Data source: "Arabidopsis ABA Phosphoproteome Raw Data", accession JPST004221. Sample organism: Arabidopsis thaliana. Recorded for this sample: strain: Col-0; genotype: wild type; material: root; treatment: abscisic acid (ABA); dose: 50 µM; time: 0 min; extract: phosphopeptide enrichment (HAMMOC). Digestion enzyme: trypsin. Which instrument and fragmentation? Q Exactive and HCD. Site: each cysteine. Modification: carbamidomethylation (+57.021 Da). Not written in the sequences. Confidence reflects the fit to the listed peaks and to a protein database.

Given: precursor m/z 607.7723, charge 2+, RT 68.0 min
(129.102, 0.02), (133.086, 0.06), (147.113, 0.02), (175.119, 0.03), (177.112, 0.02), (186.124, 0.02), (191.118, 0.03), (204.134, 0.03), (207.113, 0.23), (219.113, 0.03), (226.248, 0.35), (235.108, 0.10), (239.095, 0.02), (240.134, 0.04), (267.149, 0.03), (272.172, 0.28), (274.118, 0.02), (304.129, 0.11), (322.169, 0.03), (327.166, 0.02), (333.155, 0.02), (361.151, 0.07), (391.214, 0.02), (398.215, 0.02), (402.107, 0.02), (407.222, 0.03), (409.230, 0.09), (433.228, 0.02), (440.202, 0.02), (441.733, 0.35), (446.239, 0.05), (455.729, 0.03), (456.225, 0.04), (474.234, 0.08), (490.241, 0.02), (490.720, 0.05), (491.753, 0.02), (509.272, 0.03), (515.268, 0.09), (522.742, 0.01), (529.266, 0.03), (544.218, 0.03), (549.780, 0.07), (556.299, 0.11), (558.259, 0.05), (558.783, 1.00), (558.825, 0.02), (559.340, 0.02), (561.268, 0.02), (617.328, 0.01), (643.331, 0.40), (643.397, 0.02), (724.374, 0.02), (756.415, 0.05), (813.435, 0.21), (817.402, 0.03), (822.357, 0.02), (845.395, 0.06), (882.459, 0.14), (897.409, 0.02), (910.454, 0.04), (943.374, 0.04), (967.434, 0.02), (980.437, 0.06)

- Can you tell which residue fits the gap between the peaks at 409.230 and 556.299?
  The spacing of 147.069 matches phenylalanine (F), whose residue mass is 147.068.

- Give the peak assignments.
  p-H3PO4++ (558.78) | y5 (643.33) | y8-H3PO4++ (441.73) | y2 (272.17) | a2 (207.11) | y7 (813.44) | y8-H3PO4 (882.46) | b3-H3PO4 (304.13) | y4 (556.30) | b2 (235.11) | y3 (409.23) | y9-H3PO4++ (515.27) | b5-H3PO4 (474.23) | b4-H3PO4 (361.15) | y8 (980.44) | b8-H3PO4 (845.40) | y8++ (490.72) | y6 (756.42) | b8 (943.37) | y7++ (407.22) | y1 (175.12) | y5++ (322.17) | b6-H3PO4 (561.27) | b3 (402.11) | y7-H2O++ (398.22)

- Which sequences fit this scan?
  1) SFS[+79.9663]GLSFHPR, probability 99%

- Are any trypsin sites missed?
  Missed cleavages: none.

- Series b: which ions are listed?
  b2, b3 and b8.

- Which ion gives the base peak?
  m/z 558.783 is p-H3PO4++: the whole peptide after loss of phosphoric acid.

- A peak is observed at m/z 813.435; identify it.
  m/z 813.435 is labelled y7, which refers to the last 7 residues (GLSFHPR), charge 1+.